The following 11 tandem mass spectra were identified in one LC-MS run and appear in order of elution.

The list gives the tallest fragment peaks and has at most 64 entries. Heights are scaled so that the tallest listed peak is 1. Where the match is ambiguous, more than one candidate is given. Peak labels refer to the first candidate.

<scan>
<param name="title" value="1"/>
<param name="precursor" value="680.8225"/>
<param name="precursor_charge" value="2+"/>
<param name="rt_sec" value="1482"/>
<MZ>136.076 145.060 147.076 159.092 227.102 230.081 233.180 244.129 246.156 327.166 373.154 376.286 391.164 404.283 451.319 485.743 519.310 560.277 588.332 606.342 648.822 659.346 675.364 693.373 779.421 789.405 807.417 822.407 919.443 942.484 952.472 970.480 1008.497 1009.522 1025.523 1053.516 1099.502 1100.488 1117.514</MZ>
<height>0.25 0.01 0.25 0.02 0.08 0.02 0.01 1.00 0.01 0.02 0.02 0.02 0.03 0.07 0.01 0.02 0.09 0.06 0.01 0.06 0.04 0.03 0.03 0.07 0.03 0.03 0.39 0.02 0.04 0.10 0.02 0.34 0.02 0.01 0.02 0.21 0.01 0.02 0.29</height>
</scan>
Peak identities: 147.076 (y(1)), 244.129 (y(2)), 391.164 (y(3)), 404.283 (b(1)), 519.310 (b(2)), 606.342 (b(3)), 693.373 (b(4)), 807.417 (b(5)), 970.480 (b(6)), 1117.514 (b(7)), 227.102 (y(2)-NH3), 327.166 (y(3)-CH4SO), 373.154 (y(3)-H2O), 588.332 (b(3)-H2O), 675.364 (b(4)-H2O), 789.405 (b(5)-H2O), 952.472 (b(6)-H2O), 1053.516 (b(7)-CH4SO), 1099.502 (b(7)-H2O), 1100.488 (b(7)-NH3), 376.286 (a(1)), 779.421 (a(5)), 942.484 (a(6)), 648.822 (p-CH4SO++), 136.076 (imm. Y)
First choice: (tmtpro)-VDSSNYM(ox)PQ (secure)
Modifications: a TMTpro tag on the N-terminus and oxidation on M7
Explained intensity: 92%
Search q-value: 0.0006
Specificity: one end was not made by the enzyme

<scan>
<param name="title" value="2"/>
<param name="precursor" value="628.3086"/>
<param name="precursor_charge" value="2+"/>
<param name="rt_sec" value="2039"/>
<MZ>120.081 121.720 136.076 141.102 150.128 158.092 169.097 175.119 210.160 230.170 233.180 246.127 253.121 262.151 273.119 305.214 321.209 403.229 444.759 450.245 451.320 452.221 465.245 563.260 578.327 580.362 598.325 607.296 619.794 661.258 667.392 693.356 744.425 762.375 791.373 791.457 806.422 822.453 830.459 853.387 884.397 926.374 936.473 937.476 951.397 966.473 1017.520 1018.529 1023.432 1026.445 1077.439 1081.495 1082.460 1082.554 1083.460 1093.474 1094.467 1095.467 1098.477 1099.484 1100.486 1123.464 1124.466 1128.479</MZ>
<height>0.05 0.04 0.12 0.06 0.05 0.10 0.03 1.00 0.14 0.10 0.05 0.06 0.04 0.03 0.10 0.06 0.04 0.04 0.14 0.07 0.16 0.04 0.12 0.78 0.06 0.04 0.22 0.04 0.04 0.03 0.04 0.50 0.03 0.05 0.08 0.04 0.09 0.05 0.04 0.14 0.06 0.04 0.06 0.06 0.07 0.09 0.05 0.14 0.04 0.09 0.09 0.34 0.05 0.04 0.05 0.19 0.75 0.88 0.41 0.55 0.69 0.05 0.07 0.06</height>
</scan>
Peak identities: 175.119 (y(1)), 403.229 (y(3)), 563.260 (y(4)), 791.373 (y(6)), 465.245 (b(1)), 578.327 (b(2)), 693.356 (b(3)), 853.387 (b(4)), 966.473 (b(5)), 1081.495 (b(6)), 158.092 (y(1)-NH3), 273.119 (y(2)-NH3), 661.258 (y(5)-NH3), 619.794 (p-NH3++), 305.214 (tag ion)
First choice: (tmtpro)-C(cam)LDC(cam)LDR (secure)
Modifications: a TMTpro tag on the N-terminus, carbamidomethylation on C1 and carbamidomethylation on C4
Explained intensity: 35%
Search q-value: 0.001
Specificity: one end was not made by the enzyme

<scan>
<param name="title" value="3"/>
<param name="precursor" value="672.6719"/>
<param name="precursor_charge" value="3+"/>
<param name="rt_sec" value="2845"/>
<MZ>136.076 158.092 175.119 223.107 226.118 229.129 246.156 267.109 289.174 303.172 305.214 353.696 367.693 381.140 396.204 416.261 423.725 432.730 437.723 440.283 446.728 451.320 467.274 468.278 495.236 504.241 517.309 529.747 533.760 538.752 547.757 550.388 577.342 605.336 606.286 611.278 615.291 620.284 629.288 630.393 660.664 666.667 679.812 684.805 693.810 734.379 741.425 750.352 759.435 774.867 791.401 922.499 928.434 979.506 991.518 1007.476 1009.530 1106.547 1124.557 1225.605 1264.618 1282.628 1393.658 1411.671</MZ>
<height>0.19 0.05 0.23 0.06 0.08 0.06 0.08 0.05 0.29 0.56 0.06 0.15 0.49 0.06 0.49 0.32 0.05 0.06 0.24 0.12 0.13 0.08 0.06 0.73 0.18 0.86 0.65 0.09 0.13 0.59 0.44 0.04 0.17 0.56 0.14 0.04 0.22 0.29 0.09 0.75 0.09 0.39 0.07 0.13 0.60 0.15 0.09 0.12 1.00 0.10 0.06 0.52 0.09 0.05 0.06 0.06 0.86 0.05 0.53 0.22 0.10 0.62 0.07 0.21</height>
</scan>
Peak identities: 175.119 (y(1)), 246.156 (y(2)), 416.261 (y(4)), 517.309 (y(5)), 630.393 (y(6)), 759.435 (y(7)), 922.499 (y(8)), 1009.530 (y(9)), 1124.557 (y(10)), 1225.605 (y(11)), 1282.628 (y(12)), 1411.671 (y(13)), 774.867 (y(14)++), 468.278 (b(1)), 605.336 (b(2)), 303.172 (b(2)++), 734.379 (b(3)), 367.693 (b(3)++), 791.401 (b(4)), 396.204 (b(4)++), 446.728 (b(5)++), 1007.476 (b(6)), 504.241 (b(6)++), 547.757 (b(7)++), 629.288 (b(8)++), 693.810 (b(9)++), 750.352 (b(10)++), 158.092 (y(1)-NH3), 229.129 (y(2)-NH3), 741.425 (y(7)-H2O), 991.518 (y(9)-H2O), 1106.547 (y(10)-H2O), 1264.618 (y(12)-H2O), 1393.658 (y(13)-H2O), 437.723 (b(5)-H2O++), 495.236 (b(6)-H2O++), 538.752 (b(7)-H2O++), 620.284 (b(8)-H2O++), 684.805 (b(9)-H2O++), 440.283 (a(1)), 577.342 (a(2)), 666.667 (p-H2O+++), 267.109 (internal HE), 136.076 (imm. Y), 305.214 (tag ion)
First choice: (tmtpro)-YHEGTDSYELTGLAR (secure)
Modifications: a TMTpro tag on the N-terminus
Explained intensity: 89%
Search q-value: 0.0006
Specificity: one end was not made by the enzyme

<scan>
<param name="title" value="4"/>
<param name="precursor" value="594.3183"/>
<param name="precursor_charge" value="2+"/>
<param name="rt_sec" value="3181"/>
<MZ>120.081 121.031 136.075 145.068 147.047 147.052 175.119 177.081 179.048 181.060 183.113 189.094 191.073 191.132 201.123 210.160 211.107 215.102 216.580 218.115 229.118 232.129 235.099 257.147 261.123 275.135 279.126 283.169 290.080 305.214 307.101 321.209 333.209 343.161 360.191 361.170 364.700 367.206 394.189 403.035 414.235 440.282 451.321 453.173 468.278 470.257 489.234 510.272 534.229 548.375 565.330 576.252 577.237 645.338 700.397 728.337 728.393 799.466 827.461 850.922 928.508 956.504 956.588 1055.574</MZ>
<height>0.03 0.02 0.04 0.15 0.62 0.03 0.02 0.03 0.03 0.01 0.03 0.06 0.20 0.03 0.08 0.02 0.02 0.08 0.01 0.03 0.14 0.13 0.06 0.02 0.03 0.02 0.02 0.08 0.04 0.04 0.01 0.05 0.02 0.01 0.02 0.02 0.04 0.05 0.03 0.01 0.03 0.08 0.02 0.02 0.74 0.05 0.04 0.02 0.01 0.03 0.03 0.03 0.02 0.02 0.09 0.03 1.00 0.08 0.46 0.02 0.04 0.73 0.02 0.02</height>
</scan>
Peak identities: 232.129 (y(2)), 361.170 (y(3)), 468.278 (b(1)), 565.330 (b(2)), 728.393 (b(3)), 827.461 (b(4)), 956.504 (b(5)), 1055.574 (b(6)), 215.102 (y(2)-NH3), 343.161 (y(3)-H2O), 440.282 (a(1)), 700.397 (a(3)), 799.466 (a(4)), 928.508 (a(5)), 201.123 (internal VE-CO), 211.107 (internal VE-H2O), 229.118 (internal VE), 261.123 (internal PY), 360.191 (internal PYV), 489.234 (internal PYVE), 136.075 (imm. Y), 305.214 (tag ion)
First choice: (tmtpro)-YPYVEVN (secure)
Modifications: a TMTpro tag on the N-terminus
Explained intensity: 65%
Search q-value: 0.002
Specificity: one end was not made by the enzyme

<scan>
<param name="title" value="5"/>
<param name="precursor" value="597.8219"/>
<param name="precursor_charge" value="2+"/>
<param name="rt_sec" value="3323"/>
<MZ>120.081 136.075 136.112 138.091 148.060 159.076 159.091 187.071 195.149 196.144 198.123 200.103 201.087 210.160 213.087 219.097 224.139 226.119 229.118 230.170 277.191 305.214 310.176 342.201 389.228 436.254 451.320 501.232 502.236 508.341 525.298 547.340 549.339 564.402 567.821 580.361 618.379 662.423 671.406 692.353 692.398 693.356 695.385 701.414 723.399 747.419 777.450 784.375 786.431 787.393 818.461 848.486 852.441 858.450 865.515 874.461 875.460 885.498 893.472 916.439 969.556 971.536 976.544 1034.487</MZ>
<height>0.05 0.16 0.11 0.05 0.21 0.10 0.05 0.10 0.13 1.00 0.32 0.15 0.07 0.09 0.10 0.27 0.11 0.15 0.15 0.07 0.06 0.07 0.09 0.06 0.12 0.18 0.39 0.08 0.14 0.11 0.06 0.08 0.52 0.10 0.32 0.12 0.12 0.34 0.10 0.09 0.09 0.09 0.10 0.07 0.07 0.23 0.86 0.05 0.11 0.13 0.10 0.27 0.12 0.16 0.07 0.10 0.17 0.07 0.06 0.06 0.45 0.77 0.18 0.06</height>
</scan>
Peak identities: 148.060 (y(1)), 219.097 (y(2)), 436.254 (b(1)), 549.339 (b(2)), 662.423 (b(3)), 777.450 (b(4)), 848.486 (b(5)), 976.544 (b(6)), 201.087 (y(2)-H2O), 342.201 (internal LID), 305.214 (tag ion)
First choice: (tmtpro)-MLIDAQAE (secure)
Modifications: a TMTpro tag on the N-terminus
Explained intensity: 28%
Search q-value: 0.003
Specificity: one end was not made by the enzyme

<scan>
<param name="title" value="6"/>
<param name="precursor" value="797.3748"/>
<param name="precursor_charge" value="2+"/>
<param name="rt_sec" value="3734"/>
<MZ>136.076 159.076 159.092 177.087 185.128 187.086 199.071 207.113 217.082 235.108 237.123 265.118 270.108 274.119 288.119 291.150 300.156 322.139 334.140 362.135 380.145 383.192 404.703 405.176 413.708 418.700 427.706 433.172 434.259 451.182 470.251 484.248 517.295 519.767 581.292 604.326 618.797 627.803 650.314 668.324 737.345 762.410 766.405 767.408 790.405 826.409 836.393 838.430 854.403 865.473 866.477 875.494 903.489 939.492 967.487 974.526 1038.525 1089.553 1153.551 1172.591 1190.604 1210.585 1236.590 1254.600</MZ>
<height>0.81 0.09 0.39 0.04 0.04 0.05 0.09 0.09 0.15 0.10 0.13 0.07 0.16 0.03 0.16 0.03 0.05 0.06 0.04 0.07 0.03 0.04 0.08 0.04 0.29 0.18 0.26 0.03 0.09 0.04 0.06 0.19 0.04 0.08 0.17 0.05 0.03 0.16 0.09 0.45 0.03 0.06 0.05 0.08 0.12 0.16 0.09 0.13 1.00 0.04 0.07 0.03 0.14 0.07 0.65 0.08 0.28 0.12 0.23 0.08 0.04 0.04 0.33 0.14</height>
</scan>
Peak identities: 177.087 (y(2)), 434.259 (b(1)), 581.292 (b(2)), 668.324 (b(3)), 854.403 (b(4)), 967.487 (b(5)), 1038.525 (b(6)), 1153.551 (b(7)), 1254.600 (b(8)), 159.076 (y(2)-H2O), 322.139 (y(3)-H2O), 517.295 (b(2)-CH4SO), 604.326 (b(3)-CH4SO), 650.314 (b(3)-H2O), 790.405 (b(4)-CH4SO), 836.393 (b(4)-H2O), 903.489 (b(5)-CH4SO), 974.526 (b(6)-CH4SO), 1089.553 (b(7)-CH4SO), 1190.604 (b(8)-CH4SO), 1236.590 (b(8)-H2O), 826.409 (a(4)), 939.492 (a(5)), 185.128 (internal IA), 199.071 (internal DT-H2O), 207.113 (internal YA-CO), 217.082 (internal DT), 235.108 (internal YA), 237.123 (internal TY-CO), 265.118 (internal TY), 270.108 (internal ADT-H2O), 274.119 (internal SW), 288.119 (internal ADT), 300.156 (internal IAD), 362.135 (internal DTY-H2O), 380.145 (internal DTY), 451.182 (internal ADTY), 136.076 (imm. Y), 159.092 (imm. W)
First choice: (tmtpro)-EM(ox)SWIADTYAS (secure)
Modifications: a TMTpro tag on the N-terminus and oxidation on M2
Explained intensity: 76%
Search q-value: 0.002
Specificity: one end was not made by the enzyme

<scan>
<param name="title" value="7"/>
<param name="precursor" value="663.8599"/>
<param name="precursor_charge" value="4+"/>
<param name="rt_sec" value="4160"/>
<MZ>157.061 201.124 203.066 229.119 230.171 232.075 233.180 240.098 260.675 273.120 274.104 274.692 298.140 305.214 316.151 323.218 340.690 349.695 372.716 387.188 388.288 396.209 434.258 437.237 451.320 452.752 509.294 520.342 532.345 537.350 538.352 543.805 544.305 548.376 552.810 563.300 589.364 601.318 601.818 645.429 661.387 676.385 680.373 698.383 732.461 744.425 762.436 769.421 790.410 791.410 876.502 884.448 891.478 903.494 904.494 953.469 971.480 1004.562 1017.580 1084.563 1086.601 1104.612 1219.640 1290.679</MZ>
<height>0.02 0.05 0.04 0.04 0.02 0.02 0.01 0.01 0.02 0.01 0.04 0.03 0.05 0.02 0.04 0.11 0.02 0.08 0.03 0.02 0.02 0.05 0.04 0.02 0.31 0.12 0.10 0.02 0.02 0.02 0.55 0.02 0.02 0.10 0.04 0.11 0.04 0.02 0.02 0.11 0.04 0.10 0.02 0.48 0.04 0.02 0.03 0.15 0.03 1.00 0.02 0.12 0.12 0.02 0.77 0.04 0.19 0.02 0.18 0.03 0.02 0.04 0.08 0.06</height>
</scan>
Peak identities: 451.320 (y(1)), 548.376 (y(2)), 274.692 (y(2)++), 645.429 (y(3)), 323.218 (y(3)++), 732.461 (y(4)), 532.345 (b(2)), 661.387 (b(3)), 762.436 (b(4)), 891.478 (b(5)), 1004.562 (b(6)), 744.425 (b(4)-H2O), 305.214 (tag ion)
First choice: (tmtpro)-LNETELTDLEAQQESPPK(tmtpro) selected as M+2 (secure)
Modifications: a TMTpro tag on the N-terminus and a TMTpro tag on K18
Explained intensity: 16%

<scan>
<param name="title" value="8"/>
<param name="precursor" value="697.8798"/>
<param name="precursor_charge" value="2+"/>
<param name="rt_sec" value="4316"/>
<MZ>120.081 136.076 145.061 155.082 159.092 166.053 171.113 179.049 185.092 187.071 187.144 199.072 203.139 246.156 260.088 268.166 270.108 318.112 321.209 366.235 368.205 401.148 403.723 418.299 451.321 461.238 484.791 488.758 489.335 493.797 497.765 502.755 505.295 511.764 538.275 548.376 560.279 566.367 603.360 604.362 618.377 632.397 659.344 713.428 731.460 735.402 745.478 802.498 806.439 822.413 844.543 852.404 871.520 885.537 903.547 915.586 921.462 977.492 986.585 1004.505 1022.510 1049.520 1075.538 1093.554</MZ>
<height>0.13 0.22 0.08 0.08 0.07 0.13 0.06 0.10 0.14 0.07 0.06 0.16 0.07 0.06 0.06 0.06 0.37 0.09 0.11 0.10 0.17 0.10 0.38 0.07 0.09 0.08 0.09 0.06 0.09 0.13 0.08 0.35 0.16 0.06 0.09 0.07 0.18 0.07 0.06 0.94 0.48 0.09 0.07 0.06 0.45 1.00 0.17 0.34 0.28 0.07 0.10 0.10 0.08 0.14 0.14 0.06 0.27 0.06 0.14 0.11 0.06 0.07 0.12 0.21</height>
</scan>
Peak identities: 203.139 (y(2)), 505.295 (b(2)), 604.362 (b(3)), 735.402 (b(4)), 806.439 (b(5)), 921.462 (b(6)), 1022.510 (b(7)), 1093.554 (b(8)), 1004.505 (b(7)-H2O), 1075.538 (b(8)-H2O), 318.112 (internal MAD)
First choice: (tmtpro)-AEVMADTAVAL (secure)
Modifications: a TMTpro tag on the N-terminus
Explained intensity: 32%
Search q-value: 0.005
Specificity: one end was not made by the enzyme

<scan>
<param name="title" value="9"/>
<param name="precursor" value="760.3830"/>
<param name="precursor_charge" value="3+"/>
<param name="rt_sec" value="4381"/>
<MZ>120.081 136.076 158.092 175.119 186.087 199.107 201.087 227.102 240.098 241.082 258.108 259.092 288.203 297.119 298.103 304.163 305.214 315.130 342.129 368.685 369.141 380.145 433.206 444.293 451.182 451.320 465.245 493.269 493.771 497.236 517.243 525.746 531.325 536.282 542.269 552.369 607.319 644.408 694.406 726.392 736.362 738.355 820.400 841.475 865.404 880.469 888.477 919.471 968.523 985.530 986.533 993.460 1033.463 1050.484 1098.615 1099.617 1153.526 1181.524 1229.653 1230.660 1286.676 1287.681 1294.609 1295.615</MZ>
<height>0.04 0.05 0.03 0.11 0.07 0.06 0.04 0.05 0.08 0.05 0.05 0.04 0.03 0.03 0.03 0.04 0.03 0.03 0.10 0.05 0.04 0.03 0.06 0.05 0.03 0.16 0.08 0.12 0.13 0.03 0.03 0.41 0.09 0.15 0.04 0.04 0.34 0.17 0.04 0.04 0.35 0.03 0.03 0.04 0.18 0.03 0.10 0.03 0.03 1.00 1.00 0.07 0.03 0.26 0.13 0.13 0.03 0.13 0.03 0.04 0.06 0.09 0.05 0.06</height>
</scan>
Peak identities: 175.119 (y(1)), 288.203 (y(2)), 444.293 (y(4)), 531.325 (y(5)), 644.408 (y(6)), 888.477 (y(8)), 985.530 (y(9)), 493.269 (y(9)++), 1098.615 (y(10)), 1229.653 (y(11)), 1286.676 (y(12)), 465.245 (b(1)), 536.282 (b(2)), 607.319 (b(3)), 736.362 (b(4)), 865.404 (b(5)), 993.460 (b(6)), 1050.484 (b(7)), 1181.524 (b(8)), 1294.609 (b(9)), 158.092 (y(1)-NH3), 1033.463 (b(7)-NH3), 1153.526 (a(8)), 186.087 (internal QG), 199.107 (internal PE-CO), 201.087 (internal AE), 227.102 (internal PE), 240.098 (internal EQ-H2O), 241.082 (internal EE-H2O), 258.108 (internal EQ), 259.092 (internal EE), 297.119 (internal EQG-H2O), 315.130 (internal EQG), 342.129 (internal PED), 305.214 (tag ion), 493.771 (y(9)++ 13C), 986.533 (y(9) 13C), 1099.617 (y(10) 13C), 1230.660 (y(11) 13C), 1287.681 (y(12) 13C), 1295.615 (b(9) 13C)
First choice: (tmtpro)-C(cam)AAEEQGMLPEDLSGVIR (secure)
Modifications: a TMTpro tag on the N-terminus and carbamidomethylation on C1
Explained intensity: 81%
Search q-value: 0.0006
Specificity: one end was not made by the enzyme

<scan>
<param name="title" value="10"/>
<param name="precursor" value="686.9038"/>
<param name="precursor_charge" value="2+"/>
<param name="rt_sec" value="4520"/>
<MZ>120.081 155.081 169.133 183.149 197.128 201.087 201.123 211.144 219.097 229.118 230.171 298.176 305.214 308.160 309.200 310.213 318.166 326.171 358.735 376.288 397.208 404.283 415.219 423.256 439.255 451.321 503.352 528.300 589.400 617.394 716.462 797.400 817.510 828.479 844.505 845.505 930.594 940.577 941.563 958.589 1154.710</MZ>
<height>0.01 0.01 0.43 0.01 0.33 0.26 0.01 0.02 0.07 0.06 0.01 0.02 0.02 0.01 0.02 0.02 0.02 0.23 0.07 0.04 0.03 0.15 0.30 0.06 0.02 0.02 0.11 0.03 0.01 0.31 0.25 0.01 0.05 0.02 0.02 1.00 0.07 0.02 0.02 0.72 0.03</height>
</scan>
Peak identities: 219.097 (y(2)), 318.166 (y(3)), 415.219 (y(4)), 528.300 (y(5)), 404.283 (b(1)), 503.352 (b(2)), 617.394 (b(3)), 716.462 (b(4)), 845.505 (b(5)), 958.589 (b(6)), 1154.710 (b(8)), 201.087 (y(2)-H2O), 397.208 (y(4)-H2O), 828.479 (b(5)-NH3), 940.577 (b(6)-H2O), 941.563 (b(6)-NH3), 376.288 (a(1)), 589.400 (a(3)), 817.510 (a(5)), 930.594 (a(6)), 169.133 (internal PV-CO), 183.149 (internal LP-CO), 197.128 (internal PV), 201.123 (internal VE-CO), 211.144 (internal LP), 229.118 (internal VE), 308.160 (internal PVE-H2O), 310.213 (internal LPV), 326.171 (internal PVE), 439.255 (internal VELP), 305.214 (tag ion)
First choice: (tmtpro)-VVNVELPVEA (secure)
Modifications: a TMTpro tag on the N-terminus
Explained intensity: 95%
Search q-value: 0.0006
Specificity: one end was not made by the enzyme

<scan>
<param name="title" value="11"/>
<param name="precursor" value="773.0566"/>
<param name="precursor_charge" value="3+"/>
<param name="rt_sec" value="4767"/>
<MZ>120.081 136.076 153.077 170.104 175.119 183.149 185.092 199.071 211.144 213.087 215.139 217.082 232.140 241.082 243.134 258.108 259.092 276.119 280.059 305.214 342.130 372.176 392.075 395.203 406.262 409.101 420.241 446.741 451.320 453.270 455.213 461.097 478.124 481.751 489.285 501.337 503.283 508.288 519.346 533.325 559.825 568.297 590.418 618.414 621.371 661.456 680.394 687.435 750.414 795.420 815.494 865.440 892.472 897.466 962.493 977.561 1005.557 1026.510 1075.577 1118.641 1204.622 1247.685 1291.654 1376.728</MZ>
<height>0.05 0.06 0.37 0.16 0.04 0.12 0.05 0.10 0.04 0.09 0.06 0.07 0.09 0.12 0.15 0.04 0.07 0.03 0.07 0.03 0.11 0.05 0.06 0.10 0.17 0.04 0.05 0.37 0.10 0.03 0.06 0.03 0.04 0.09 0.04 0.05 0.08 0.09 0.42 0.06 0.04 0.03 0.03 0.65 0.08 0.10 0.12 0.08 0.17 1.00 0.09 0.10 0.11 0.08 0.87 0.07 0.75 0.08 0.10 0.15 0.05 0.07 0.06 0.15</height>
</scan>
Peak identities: 175.119 (y(1)), 232.140 (y(2)), 395.203 (y(3)), 508.288 (y(4)), 621.371 (y(5)), 750.414 (y(6)), 865.440 (y(7)), 962.493 (y(8)), 481.751 (y(8)++), 1075.577 (y(9)), 1204.622 (y(10)), 1291.654 (y(11)), 406.262 (b(1)), 519.346 (b(2)), 618.414 (b(3)), 897.466 (b(5)), 1026.510 (b(6)), 501.337 (b(2)-H2O), 590.418 (a(3)), 342.130 (internal PDE), 409.101 (internal C(triox)QE), 455.213 (internal ELPD), 568.297 (internal PDELL), 136.076 (imm. Y), 305.214 (tag ion)
First choice: (tmtpro)-TIVC(triox)QESELPDELLYGR (probable)
Modifications: a TMTpro tag on the N-terminus and trioxidation on C4
Explained intensity: 41%
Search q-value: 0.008

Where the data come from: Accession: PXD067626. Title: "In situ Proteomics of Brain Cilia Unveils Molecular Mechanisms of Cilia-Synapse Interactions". Source organism: Mus musculus. Proximity biotinylation with an Arl13b-TurboID knock-in mouse was used to map the proteome of primary cilia in brain and compare it with kidney cilia. Streptavidin-enriched biotinylated proteins from TurboID and control tissues were quantified by multiplexed TMTpro proteomics after high-pH fractionation. Conditions of this sample: extract: streptavidin-enriched biotinylated proteins; fraction: fraction 3. The protease used was trypsin. Frag. method: HCD.